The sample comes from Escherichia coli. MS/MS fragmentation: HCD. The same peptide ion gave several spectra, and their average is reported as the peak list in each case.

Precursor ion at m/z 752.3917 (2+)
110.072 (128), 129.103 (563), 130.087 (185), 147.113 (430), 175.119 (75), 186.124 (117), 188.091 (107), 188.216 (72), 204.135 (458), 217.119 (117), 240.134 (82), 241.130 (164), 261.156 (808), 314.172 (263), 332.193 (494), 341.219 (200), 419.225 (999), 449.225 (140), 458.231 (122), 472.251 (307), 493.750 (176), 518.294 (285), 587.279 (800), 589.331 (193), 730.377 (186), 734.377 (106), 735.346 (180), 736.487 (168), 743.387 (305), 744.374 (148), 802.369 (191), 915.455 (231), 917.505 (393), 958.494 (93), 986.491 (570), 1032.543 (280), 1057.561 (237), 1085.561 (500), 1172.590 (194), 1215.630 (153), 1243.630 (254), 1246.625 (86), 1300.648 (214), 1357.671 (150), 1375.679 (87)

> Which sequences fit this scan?
* TRVDDGGTLAVSAGGK: high

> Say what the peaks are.
y1 147.113
y2 204.135
y3 261.156
y4 332.193
y5 419.225
y6 518.294
y7 589.331
y11 917.505
y14 1246.625
b4 472.251
b5 587.279
b8 802.369
b9 915.455
b9++ 458.231
b10 986.491
b10++ 493.750
b11 1085.561
b12 1172.590
b13 1243.630
b14 1300.648
b15 1357.671
y1-H2O 129.103
y1-NH3 130.087
y2-H2O 186.124
b2-NH3 241.130
b9-H2O++ 449.225
a10 958.494
a11 1057.561
a13 1215.630
precursor-H2O++ 743.387

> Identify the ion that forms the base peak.
Ion y5 is the peak at m/z 419.225: the last 5 residues (SAGGK), charge 1+.

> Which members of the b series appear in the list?
b4, b5, b8, b9, b10, b11, b12, b13, b14 and b15.

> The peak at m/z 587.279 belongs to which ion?
That peak, m/z 587.279, is b5: the first 5 residues (TRVDD), charge 1+.